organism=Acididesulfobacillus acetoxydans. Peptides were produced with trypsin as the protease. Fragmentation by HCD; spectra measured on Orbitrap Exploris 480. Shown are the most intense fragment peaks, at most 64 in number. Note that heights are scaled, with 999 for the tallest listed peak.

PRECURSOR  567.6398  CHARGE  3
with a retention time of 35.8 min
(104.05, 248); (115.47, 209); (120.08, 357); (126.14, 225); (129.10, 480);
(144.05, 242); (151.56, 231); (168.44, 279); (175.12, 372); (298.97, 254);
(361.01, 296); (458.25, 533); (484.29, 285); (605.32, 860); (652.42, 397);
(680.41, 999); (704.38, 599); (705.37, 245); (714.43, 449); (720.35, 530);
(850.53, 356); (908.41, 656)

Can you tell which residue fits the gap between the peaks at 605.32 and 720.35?
The separation is 115.03, consistent with aspartate (D) at residue mass 115.03.

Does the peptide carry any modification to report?
Modifications to report: none.

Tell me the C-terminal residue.
It is arginine (R).

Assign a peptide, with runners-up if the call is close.
VRVEPVLGMDFPWR
How sure: 99%

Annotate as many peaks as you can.
104.05 [imm M], 120.08 [b2-NH3++], 175.12 [y1], 458.25 [y3], 484.29 [b4], 605.32 [y4], 652.42 [a6], 680.41 [b6], 720.35 [y5], 908.41 [y7]

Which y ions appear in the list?
y1, y3, y4, y5 and y7.

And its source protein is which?
23S rRNA (Uracil(1939)-C(5))-methyltransferase RlmD (DEACI_2851, A0A8S0X6B6), residues 302 to 315.

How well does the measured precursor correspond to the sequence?
We calculate m/z 567.6362, so the error is +6.3 ppm.